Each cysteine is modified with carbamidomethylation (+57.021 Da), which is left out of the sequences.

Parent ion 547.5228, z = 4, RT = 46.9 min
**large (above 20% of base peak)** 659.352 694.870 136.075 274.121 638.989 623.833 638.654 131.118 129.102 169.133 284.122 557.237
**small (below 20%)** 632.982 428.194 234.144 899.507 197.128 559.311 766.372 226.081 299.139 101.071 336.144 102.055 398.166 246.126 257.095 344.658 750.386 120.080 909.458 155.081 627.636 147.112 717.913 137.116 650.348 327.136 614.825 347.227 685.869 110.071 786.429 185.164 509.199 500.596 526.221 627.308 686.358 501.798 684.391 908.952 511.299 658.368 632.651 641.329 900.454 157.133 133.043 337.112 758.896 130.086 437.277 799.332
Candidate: ICPGENQAAEDELRKEISK
Estimated probability: 99%
PTMs: only the fixed ones
Molecular formula: C90H151N27O34S
Share of listed intensity explained: 62%
Cleavages seen: 14 of 18
Source protein: Mismatch repair endonuclease PMS2 (PMS2, P54278)
Stretches of unproven order: I1-C2, L13-E16
Identified fragments: 101.071 Q immonium, 102.055 E immonium, 129.102 y1-H2O, 130.086 y1-NH3, 133.043 C(cam) immonium, 147.112 y1, 155.081 int(PG), 234.144 y2, 246.126 a2, 274.121 b2, 284.122 int(PGE), 347.227 y3, 398.166 int(PGEN), 428.194 b4, 437.277 y7++, 501.798 y8++, 526.221 int(PGENQ), 557.237 b5, 559.311 y9++, 614.825 y10-H2O++, 623.833 y10++, 638.654 y17+++, 638.989 y17+++ iso1, 650.348 y11-H2O++, 659.352 y11++, 685.869 y12-H2O++, 686.358 y12-NH3++, 694.870 y12++, 750.386 y13-NH3++, 758.896 y13++, 799.332 b7, 908.952 y16++, 909.458 y16++ iso1

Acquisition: Species sampled: Homo sapiens. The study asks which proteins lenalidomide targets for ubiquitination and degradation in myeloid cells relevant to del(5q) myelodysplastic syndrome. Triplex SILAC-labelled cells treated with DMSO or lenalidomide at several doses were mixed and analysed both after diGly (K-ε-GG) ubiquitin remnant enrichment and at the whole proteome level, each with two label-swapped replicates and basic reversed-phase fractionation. Conditions of this sample: extract: whole proteome; method: triplex SILAC (light/medium/heavy), basic reversed-phase fractionation, Q Exactive; silac mix: light lenalidomide 1 uM, medium lenalidomide 10 uM, heavy DMSO; fraction: 14. Protease for the digest: trypsin. The method of fragmentation was HCD.